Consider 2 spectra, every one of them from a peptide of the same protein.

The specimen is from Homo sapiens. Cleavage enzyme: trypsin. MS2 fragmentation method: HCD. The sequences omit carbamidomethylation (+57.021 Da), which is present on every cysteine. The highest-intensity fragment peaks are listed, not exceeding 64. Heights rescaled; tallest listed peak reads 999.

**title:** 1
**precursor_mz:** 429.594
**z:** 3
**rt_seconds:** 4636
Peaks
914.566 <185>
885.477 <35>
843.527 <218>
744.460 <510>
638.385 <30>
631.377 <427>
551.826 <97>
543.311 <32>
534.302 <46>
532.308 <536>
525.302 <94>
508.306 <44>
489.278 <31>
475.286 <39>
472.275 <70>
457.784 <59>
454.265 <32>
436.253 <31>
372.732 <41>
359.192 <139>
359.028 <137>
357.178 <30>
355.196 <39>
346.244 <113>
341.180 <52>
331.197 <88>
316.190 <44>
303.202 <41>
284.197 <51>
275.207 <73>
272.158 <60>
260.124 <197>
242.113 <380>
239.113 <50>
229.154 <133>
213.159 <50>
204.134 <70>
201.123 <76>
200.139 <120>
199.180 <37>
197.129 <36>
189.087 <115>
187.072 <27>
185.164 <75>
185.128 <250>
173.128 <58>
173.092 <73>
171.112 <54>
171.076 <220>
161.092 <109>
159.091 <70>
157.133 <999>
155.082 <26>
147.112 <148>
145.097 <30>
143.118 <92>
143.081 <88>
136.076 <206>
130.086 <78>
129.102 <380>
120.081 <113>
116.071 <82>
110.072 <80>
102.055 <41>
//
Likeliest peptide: ALSTAVLVGEAKK [99%]
Identified fragments: imm. E (102.055), y1-18 (129.102), y1-17 (130.086), int AV-28 (143.118), int TA-28 (145.097), y1 (147.112), int TA-18 (155.082), a2 (157.133), int ST-28 (161.092), int ST-18 (171.076), int AV (171.112), int TA (173.092), int LS-28 (173.128), b2 (185.128), int VL-28 (185.164), int GE (187.072), int ST (189.087), int AK (200.139), int LS (201.123), int VL (213.159), int STA-18 (242.113), int STA (260.124), b3 (272.158), y2 (275.207), int AVL (284.197), y6^2 (316.190), y3 (346.244), b4-18 (355.196), int VGEA (357.178), int STAV (359.192), y7^2 (372.732), y9^2 (457.784), y4 (475.286), y10^2 (508.306), b6-18 (525.302), y5 (532.308), b6 (543.311), y11^2 (551.826), y6 (631.377), b7-18 (638.385), y7 (744.460), y8 (843.527), y9 (914.566)

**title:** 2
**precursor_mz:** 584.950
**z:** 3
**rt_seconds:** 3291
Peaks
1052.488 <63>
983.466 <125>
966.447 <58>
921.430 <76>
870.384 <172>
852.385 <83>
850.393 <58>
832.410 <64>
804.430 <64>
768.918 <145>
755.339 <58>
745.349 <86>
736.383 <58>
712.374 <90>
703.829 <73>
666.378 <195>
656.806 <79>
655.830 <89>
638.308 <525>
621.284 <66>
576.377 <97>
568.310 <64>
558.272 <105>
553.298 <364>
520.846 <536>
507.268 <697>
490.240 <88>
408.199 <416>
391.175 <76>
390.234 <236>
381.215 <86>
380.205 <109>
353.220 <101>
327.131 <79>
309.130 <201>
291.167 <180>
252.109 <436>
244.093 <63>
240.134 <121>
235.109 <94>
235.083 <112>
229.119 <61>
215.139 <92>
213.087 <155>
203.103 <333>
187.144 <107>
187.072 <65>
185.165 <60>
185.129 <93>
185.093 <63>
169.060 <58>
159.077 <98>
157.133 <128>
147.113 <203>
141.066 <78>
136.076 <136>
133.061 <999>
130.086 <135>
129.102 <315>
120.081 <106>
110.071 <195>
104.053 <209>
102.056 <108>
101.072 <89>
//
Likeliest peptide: NHGVVMPDANKENTLN [99%]
Identified fragments: imm. E (102.056), imm. M (104.053), imm. H (110.071), y1 (133.061), int DA-28 (159.077), int PD-28 (185.093), int DA (187.072), int TL-28 (187.144), int PD (213.087), int TL (215.139), y2-17 (229.119), b2-17 (235.083), int EN (244.093), b2 (252.109), b3 (309.130), a4 (380.205), b4-17 (391.175), b4 (408.199), b5-17 (490.240), b5 (507.268), y10^2 (558.272), b6-17 (621.284), b6 (638.308), b13^2 (703.829), b14-18^2 (745.349), y7 (832.410), b8 (850.393), b9 (921.430)

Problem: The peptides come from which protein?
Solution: Methylmalonate-semialdehyde/malonate-semialdehyde dehydrogenase [acylating], mitochondrial (ALDH6A1, Q02252).

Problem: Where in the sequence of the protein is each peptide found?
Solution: NHGVVMPDANKENTLN (288-303), ALSTAVLVGEAKK (319-331).

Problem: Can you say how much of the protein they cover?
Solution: Coverage = 29/535 residues = 5%.